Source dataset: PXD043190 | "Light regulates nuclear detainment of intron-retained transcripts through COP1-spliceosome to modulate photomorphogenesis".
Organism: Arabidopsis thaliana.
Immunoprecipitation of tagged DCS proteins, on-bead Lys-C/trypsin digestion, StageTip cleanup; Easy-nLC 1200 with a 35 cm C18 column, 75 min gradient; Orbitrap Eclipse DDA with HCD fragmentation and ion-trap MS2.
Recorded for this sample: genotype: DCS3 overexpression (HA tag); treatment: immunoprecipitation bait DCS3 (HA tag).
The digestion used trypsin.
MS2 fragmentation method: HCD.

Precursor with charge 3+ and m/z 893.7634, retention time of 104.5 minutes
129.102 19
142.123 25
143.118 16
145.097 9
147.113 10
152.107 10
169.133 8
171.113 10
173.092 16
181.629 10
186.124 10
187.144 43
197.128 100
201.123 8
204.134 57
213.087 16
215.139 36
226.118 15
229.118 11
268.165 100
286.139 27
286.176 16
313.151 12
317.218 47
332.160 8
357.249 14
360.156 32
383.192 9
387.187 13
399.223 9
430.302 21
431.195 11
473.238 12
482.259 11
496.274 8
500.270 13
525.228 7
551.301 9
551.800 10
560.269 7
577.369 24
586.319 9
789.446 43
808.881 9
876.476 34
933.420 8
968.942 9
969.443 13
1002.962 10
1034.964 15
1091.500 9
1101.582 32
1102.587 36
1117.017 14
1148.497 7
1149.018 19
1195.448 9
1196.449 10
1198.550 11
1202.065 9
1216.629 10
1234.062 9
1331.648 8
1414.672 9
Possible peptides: {"LTAVDLMAYSHM[Oxidation]DNPQSPDFLLGK": "uncertain, 50%", "LTAVDLM[Oxidation]AYSHMDNPQSPDFLLGK": "uncertain, 40%"}
The fragments leave the site open.
Neutral mass: 2678.268 Da
Matched peaks (best match): 129.102 -> y1-H2O; 143.118 -> int AV-CO; 145.097 -> int TA-CO; 147.113 -> y1; 171.113 -> int AV; 173.092 -> int TA; 186.124 -> y2-H2O; 187.144 -> a2; 197.128 -> b2-H2O; 201.123 -> int DL-CO; 204.134 -> y2; 213.087 -> int PD; 215.139 -> b2; 226.118 -> int PQ; 229.118 -> int DL; 268.165 -> b3-H2O; 286.139 -> int AVD; 286.176 -> b3; 313.151 -> int PQS; 317.218 -> y3; 360.156 -> int DLM; 387.187 -> int TAVD; 399.223 -> int AVDL; 430.302 -> y4; 431.195 -> int DLMA; 473.238 -> int PDFL; 482.259 -> b5-H2O; 500.270 -> b5; 525.228 -> int PQSPD; 551.301 -> y10++; 551.800 -> y10++ M+1; 577.369 -> y5; 586.319 -> int PDFLL; 789.446 -> y7; 876.476 -> y8; 1101.582 -> y10; 1102.587 -> y10 M+1